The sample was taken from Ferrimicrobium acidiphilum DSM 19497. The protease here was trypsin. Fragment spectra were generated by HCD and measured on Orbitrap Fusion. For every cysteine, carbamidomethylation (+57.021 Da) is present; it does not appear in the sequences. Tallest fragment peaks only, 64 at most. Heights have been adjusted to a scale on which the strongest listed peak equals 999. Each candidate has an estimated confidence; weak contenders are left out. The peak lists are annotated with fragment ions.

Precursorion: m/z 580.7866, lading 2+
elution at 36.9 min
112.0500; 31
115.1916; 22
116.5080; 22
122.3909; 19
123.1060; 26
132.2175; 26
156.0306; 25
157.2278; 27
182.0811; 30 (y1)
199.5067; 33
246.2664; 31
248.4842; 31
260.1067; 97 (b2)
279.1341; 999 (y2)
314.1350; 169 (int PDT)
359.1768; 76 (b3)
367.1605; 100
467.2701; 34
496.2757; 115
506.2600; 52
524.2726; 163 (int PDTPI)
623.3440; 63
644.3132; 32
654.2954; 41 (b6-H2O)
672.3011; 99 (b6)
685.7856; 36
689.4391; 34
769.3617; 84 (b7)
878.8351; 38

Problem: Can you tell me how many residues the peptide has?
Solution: 10 amino acid residues.

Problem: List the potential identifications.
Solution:
#1 VCVPDTPIPY (confident)

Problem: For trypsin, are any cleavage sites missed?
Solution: No missed cleavages.

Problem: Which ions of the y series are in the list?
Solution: y1 and y2.

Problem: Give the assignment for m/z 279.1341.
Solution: The peak at m/z 279.1341 is y2: the last 2 residues (PY), charge 1+.

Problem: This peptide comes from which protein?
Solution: Acetoin:2,6-dichlorophenolindophenol oxidoreductase subunit beta (acoB, A0A0D8FYN8), residues 312 to 321.